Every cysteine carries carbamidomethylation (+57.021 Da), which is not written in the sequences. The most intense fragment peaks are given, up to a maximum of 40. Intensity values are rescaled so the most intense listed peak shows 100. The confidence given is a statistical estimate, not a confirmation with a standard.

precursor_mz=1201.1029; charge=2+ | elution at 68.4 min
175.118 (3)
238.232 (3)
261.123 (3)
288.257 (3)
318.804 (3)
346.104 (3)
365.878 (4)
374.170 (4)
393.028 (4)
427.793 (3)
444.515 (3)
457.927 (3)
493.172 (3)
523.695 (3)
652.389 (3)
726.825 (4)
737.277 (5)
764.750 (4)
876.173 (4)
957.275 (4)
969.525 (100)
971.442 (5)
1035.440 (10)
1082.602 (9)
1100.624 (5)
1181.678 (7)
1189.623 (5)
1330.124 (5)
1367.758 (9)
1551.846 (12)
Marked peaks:
175.118 → y1
652.389 → y6
969.525 → y9
1082.602 → y10
1181.678 → y11
1551.846 → y15
374.170 → b3
737.277 → b6
1035.440 → b9
971.442 → b9-64
ID: (pyro)-QYVM(ox)DTLNAGQVIPGYGHAVLR [good, 90%]
Modifications: cyclisation to pyroglutamate on the N-terminus and oxidation on M4 | Monoisotopic mass: 2400.1896 Da | Intensity explained: 68% | Backbone bonds with an ion: 9 of 21 | From protein: Citrate synthase (A0A3Q0KVH9) | Protein positions: 331-352 | Residues the ladder does not order: Q1-V3, M4-T6, N8-A9, G10-Q11, P14-Y16, G17-L21

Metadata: Sample origin: Schistosoma mansoni. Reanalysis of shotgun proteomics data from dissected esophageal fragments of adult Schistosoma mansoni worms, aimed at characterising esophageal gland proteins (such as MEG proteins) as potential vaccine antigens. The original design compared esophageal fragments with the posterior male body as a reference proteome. Sample conditions: material: esophageal fragment of adult worm; time: adult, 45 days after mouse infection. Digested with trypsin. MS used: Q Exactive HF.